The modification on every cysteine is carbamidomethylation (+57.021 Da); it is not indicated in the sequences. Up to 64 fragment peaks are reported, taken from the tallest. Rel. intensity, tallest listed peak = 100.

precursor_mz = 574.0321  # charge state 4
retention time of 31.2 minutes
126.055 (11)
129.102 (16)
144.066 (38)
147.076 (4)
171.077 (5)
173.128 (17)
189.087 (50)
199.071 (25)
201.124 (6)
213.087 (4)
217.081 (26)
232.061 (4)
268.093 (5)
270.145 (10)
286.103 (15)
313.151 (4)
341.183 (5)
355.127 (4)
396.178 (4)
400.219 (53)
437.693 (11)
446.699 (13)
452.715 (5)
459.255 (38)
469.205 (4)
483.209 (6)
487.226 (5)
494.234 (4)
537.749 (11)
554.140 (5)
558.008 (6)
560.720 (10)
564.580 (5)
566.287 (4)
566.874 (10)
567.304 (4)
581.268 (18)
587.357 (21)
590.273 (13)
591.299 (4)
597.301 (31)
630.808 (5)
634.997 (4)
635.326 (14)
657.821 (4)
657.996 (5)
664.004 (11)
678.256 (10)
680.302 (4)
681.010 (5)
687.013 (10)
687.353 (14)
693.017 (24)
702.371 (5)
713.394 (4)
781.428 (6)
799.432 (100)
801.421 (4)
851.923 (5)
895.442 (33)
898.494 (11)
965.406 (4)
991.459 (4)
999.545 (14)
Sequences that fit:
#1 DTSSLSSNHDHLTVPDKPAGSK (prob. 0.99)
Molecular formula: C95H153N29O37 | Precursor mass error: +0.5 ppm | Explained intensity: 63% | Neutral mass: 2292.099 Da | Order taken from the database: D1-T2, S7-L12, P18-K22
Matched peaks: 129.102 y1-H2O, 173.128 int SL-CO, 189.087 a2, 199.071 b2-H2O, 201.124 int SL, 213.087 int PD, 217.081 b2, 286.103 b3-H2O, 313.151 int PAGS, 341.183 int PDK, 400.219 y8++, 459.255 y5, 587.357 y6, 597.301 y17+++, 634.997 y18+++, 664.004 y19+++, 693.017 y20+++, 702.371 y7, 781.428 y8-H2O, 799.432 y8, 851.923 y16++, 895.442 y17++, 898.494 y9, 999.545 y10

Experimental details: The material is from Homo sapiens. Fragment ions were generated by HCD.